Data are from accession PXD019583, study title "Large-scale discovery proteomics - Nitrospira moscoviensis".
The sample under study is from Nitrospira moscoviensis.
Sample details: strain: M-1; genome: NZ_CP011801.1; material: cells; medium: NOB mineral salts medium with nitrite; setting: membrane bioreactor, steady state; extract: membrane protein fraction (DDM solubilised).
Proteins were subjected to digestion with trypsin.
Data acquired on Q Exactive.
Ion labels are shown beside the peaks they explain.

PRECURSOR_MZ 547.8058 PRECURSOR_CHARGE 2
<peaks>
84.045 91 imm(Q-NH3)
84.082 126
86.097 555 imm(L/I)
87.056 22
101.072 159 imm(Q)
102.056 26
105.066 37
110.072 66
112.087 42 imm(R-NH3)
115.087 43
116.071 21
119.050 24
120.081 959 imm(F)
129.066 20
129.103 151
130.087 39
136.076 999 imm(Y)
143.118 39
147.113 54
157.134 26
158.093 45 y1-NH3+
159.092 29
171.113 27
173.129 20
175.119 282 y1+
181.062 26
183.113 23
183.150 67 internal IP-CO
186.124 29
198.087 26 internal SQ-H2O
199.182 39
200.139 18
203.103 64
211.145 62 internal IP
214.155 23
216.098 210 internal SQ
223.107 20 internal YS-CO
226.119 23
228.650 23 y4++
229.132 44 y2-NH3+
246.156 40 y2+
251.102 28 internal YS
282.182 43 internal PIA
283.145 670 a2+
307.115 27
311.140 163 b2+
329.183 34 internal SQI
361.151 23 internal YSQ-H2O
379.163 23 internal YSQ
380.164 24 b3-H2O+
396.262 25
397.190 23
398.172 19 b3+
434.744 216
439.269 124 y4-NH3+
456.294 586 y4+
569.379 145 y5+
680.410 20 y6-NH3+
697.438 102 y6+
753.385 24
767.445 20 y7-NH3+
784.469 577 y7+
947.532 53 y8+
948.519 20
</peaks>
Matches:
* FYSQIPIAR (prob. 99%)
Mods: none
Mass error: +4.6 ppm
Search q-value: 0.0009
From protein: Transporter (NITMOv2_1616, A0A0K2GAS0)
Taxon: Nitrospira moscoviensis
Neutral mass: 1093.597 Da
Termini: one end was not made by the enzyme